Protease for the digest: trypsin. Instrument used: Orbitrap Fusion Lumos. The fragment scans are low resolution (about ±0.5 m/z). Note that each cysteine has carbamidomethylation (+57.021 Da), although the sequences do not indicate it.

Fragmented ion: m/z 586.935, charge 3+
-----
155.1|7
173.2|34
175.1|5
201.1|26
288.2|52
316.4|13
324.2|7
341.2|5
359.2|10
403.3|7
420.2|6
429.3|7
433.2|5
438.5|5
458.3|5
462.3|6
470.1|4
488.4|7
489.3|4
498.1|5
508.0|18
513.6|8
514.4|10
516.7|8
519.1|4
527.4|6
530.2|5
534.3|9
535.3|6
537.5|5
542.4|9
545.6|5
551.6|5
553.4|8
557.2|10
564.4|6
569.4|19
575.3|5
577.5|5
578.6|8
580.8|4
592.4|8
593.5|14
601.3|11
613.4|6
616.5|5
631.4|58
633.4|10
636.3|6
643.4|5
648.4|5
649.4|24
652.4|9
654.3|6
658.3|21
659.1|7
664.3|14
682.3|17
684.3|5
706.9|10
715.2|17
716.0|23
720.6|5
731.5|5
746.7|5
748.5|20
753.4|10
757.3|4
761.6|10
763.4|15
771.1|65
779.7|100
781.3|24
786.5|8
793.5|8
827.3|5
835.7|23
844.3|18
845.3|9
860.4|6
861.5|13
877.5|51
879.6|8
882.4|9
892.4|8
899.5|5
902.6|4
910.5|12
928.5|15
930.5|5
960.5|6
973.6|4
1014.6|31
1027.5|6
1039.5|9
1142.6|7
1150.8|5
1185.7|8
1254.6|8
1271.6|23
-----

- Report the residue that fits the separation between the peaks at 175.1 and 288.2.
  They sit 113.1 apart, and that matches leucine or isoleucine (L/I) (residue mass 113.1).

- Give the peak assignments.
  y1: 175.1
y2: 288.2
y3: 403.3
y4: 534.3
y5: 631.4
y5++: 316.4
y7: 877.5
y8: 1014.6
y8++: 508.0
y9++: 601.3
y10++: 658.3
y11++: 715.2
y12++: 779.7
y13++: 844.3
b2: 201.1
b7: 882.4
y10-H2O++: 649.4
y12-H2O++: 771.1
a2: 173.2

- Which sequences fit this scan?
  AEENDWHVFPMDLR [0.99]